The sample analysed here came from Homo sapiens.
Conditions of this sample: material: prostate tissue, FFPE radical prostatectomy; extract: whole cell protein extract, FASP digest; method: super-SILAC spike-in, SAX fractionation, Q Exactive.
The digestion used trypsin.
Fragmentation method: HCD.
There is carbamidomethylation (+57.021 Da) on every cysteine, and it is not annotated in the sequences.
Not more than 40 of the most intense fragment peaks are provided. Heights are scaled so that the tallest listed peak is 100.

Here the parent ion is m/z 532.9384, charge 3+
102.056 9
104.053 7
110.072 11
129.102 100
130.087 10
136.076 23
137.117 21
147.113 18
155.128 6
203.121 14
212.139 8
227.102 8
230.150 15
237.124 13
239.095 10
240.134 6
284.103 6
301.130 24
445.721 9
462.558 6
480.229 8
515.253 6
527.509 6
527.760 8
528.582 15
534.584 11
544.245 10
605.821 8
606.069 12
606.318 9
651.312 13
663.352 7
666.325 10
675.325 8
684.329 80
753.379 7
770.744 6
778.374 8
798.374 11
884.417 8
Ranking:
- TKPEEKMFDSKEK, probability 0.90
Modified residues: none
Calculated monoisotopic mass: 1595.7865 Da
Cleavages seen: 4 of 12
Protein: Synemin (SYNM, O15061)
Protein positions: 518-530
Organism: Homo sapiens
Observed mass: 1595.793 Da
Order not fixed by the main ion series: T1-K2, P3-K6, F8-E12
Fragment matches: y1 +K (147.113), y6 (753.379), y7 +M (884.417), y11²⁺ (684.329), b2 +TK (230.150), y1-H2O (129.102), y1-NH3 (130.087), y11-H2O²⁺ (675.325), b2-H2O (212.139), imm(E) (102.056), imm(M) (104.053)